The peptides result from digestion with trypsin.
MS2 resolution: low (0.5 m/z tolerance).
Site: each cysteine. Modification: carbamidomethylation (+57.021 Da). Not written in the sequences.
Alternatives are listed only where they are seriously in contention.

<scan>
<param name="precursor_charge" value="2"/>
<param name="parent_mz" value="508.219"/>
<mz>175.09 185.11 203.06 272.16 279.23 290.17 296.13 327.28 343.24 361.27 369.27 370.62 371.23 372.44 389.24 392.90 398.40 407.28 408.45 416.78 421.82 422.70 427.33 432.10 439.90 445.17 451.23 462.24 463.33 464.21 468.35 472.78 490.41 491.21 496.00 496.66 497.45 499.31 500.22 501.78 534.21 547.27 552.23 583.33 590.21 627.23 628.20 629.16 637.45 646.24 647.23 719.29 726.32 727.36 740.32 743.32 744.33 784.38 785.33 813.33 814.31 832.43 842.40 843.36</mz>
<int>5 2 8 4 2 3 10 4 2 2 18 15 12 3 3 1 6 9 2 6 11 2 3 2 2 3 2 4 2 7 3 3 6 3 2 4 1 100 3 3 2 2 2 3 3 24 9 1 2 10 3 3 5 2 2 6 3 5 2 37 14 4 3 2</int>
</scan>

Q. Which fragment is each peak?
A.
* 464.21 = y3 +CER
* 627.23 = y4 +Y
* 726.32 = y5 +V
* 813.33 = y6 +S
* 407.28 = y6^2+
* 472.78 = y7^2+ +M
* 203.06 = b2 +AM
* 290.17 = b3 +S
* 389.24 = b4 +V
* 552.23 = b5 +Y
* 272.16 = b3-18
* 371.23 = b4-18
* 499.31 = prec-18^2+
* 628.20 = y4 13C
* 727.36 = y5 13C
* 814.31 = y6 13C

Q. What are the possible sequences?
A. AMSVYCER - 0.99

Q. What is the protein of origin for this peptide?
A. Glyceraldehyde-3-phosphate dehydrogenase (CGI_10010974, K1Q350), residues 71 to 78; number of other genes with the same peptide: 3.

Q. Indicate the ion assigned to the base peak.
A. That's prec-18^2+ at m/z 499.31, in other words the whole peptide after loss of water.

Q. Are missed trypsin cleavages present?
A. Zero.

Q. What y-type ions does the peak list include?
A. y3, y4, y5, y6 and y7.